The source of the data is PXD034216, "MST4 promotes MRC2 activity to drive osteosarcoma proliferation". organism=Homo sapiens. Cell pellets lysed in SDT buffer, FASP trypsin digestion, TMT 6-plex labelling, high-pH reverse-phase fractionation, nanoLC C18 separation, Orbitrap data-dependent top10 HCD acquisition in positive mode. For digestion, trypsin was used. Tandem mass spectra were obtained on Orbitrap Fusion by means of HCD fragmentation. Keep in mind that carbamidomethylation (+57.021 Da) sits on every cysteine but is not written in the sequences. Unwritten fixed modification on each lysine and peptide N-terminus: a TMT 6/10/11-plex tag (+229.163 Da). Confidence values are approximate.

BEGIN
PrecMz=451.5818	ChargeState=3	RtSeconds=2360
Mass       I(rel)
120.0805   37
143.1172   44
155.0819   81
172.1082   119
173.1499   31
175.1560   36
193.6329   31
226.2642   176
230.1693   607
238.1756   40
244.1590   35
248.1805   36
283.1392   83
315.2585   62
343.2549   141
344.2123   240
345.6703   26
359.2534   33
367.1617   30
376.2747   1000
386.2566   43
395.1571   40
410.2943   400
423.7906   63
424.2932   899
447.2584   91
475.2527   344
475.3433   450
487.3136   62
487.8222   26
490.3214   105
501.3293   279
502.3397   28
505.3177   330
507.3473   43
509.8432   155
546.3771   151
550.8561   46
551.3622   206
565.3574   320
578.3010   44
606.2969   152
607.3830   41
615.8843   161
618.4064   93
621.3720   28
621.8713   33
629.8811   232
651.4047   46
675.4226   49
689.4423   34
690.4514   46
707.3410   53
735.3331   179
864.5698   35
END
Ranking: {"NMMEIEK": 0.98}
Modifications: only the fixed ones | Precursor error: -0.7 ppm | Explained intensity: 39% | Cleavages seen: 6 of 6 | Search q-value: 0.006 | Taxon: Homo sapiens | Precursor neutral mass: 1351.724 Da
Explained peaks:
376.27: y1+
505.32: y2+
618.41: y3+
344.21: b1+
475.25: b2+
606.30: b3+
735.33: b4+
244.16: y2-H2O++
447.26: a2+
578.30: a3+
707.34: a4+
230.17: whole tag